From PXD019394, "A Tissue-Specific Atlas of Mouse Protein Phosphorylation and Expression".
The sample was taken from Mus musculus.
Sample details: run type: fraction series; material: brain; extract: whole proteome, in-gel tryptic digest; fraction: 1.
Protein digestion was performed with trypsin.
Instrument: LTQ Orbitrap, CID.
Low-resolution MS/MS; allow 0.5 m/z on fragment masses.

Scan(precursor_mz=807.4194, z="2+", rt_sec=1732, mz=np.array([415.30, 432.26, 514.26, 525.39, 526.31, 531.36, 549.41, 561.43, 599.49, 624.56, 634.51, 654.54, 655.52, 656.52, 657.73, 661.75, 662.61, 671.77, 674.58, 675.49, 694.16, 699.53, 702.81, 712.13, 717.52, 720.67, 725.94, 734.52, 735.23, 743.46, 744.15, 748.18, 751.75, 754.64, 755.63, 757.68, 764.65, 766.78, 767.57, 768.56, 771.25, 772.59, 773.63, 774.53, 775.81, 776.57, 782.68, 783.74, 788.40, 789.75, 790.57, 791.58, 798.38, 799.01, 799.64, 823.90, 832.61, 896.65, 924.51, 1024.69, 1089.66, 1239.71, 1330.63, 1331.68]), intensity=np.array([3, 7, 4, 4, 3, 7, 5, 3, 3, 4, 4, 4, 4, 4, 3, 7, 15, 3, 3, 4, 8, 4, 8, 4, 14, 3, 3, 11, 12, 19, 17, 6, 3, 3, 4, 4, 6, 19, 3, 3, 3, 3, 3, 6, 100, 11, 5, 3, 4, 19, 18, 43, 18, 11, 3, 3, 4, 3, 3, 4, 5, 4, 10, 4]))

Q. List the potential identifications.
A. KVM[Oxidation]SQEIQEQLHK
Conf.: 99%

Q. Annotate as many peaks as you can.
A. 525.39 is y4; 654.54 is y5; 734.52 is b12²⁺ or y12-H2O²⁺; 743.46 is y12²⁺; 798.38 is precursor-H2O²⁺; 832.61 is b7; 1024.69 is y8; 1089.66 is b9; 1239.71 is y10; 1330.63 is b11; 1331.68 is b11 M+1

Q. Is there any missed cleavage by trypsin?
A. The missed-cleavage count is 1, with no cut after K1.

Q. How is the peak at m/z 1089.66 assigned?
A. mz=1089.66; ion=b9; description=the first 9 residues (KVMSQEIQE), charge 1+

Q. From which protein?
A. Cytoplasmic dynein 1 heavy chain 1 (Dync1h1, Q9JHU4), residues 3252 to 3264.

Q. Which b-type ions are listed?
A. b7, b9 and b11.